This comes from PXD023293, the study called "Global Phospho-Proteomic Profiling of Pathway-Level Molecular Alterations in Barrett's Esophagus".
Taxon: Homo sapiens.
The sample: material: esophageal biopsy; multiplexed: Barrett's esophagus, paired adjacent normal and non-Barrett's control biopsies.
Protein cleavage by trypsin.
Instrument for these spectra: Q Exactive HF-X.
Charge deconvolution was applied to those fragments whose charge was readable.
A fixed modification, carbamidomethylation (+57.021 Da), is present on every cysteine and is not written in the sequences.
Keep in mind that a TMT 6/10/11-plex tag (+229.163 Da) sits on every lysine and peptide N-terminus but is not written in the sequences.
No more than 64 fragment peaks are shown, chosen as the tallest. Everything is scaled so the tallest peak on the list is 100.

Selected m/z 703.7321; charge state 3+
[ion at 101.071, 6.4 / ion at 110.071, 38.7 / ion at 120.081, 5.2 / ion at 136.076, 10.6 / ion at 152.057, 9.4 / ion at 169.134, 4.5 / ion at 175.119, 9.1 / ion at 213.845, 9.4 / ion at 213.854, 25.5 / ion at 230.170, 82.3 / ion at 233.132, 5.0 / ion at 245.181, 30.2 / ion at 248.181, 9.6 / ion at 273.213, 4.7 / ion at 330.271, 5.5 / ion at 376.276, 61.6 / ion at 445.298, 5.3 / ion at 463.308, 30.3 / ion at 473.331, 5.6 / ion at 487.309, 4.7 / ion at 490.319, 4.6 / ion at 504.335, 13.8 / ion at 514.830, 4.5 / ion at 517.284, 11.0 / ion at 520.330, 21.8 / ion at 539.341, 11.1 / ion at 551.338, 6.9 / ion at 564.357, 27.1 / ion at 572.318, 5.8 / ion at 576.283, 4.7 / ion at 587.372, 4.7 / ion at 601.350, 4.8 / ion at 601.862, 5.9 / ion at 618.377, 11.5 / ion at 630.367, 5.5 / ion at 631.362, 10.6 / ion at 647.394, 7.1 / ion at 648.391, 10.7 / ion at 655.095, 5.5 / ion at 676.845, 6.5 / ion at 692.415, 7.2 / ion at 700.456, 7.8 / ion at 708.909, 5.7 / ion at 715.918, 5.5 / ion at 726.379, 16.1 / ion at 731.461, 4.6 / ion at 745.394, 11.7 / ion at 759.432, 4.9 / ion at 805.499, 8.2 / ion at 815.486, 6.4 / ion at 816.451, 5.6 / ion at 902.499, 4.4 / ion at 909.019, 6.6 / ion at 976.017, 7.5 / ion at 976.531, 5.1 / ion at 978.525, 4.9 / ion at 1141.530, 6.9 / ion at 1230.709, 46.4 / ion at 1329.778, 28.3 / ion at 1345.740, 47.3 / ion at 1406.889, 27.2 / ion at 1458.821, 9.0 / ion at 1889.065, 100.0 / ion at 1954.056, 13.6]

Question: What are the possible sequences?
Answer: EAQKISDDLM[Oxidation]QK, probability 0.99

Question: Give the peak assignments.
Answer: imm. Q at 101.071; intact tag at 230.170; y1 at 376.276; y2-NH3 at 487.309; y2 at 504.335; b5^2+ at 514.830; y3-CH4SO at 587.372; y4-CH4SO at 700.456; y5-CH4SO at 815.486; b7 at 1230.709; b8 at 1345.740; b9 at 1458.821

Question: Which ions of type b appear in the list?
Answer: b5, b7, b8 and b9.